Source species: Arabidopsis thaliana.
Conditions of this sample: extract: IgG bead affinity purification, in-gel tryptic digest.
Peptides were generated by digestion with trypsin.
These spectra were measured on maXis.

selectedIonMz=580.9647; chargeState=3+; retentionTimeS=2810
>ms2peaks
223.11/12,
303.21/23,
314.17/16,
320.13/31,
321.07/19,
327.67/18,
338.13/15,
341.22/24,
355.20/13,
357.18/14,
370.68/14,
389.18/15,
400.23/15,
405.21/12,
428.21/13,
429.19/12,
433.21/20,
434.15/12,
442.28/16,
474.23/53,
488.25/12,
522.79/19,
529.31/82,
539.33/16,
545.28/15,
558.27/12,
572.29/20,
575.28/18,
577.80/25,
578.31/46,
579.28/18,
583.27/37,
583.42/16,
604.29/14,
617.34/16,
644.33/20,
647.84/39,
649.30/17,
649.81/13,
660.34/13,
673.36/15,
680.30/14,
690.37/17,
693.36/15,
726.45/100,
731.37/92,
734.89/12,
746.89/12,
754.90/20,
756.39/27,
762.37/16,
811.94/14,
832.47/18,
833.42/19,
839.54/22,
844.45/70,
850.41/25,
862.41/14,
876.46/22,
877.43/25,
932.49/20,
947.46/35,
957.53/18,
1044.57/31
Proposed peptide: EVAFSYSILSDPEKR, very strong, 99%
Molecular formula: C78H121N19O26
Error: -0.4 ppm
Intensity explained: 32%
Cleavages seen: 8 of 14
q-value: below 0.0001
Observed mass: 1739.872 Da
Peak assignments: 303.21 -> y2; 529.31 -> y4; 644.33 -> y5; 731.37 -> y6; 844.45 -> y7; 957.53 -> y8; 1044.57 -> y9; 522.79 -> y9++; 647.84 -> y11++; 357.18 -> y6-H2O++; 320.13 -> int SYS-H2O; 338.13 -> int SYS; 355.20 -> int PEK; 405.21 -> int VAFS